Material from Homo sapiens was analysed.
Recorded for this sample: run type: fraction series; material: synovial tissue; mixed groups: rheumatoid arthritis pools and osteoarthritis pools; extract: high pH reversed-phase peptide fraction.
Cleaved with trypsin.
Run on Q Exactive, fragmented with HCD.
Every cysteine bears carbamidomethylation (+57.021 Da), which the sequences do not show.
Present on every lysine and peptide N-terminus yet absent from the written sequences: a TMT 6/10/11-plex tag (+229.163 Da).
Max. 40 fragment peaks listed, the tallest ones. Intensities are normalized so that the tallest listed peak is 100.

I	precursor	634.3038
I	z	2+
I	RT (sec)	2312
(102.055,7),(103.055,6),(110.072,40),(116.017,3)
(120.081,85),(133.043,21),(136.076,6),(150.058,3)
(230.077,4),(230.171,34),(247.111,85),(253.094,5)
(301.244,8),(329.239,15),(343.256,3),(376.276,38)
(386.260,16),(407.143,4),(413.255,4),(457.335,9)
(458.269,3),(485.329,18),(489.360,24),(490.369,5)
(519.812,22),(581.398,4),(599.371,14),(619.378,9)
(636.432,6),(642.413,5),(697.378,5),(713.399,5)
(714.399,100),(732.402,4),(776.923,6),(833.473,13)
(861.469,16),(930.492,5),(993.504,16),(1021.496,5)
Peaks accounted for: {"714.40": "b5", "120.08": "imm(F)", "247.11": "y2", "230.17": "intact tag", "133.04": "imm(C(cam))", "485.33": "b3", "993.50": "a7", "386.26": "b2", "861.47": "b6", "329.24": "b1", "599.37": "b4", "833.47": "a6", "457.34": "a3", "301.24": "a1", "1021.50": "b7", "697.38": "b5-NH3", "230.08": "int(ND)", "407.14": "y3", "150.06": "y1"}
Suggested sequence: VGVNDFCPM
Chance of being right: 0.99
Precursor mass error: -0.7 ppm
Matched intensity: 69%
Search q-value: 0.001
Source protein: Biglycan (BGN, P21810)
Protein positions: 315-323
Termini: one end was not made by the enzyme
Order not shown by the fragments: none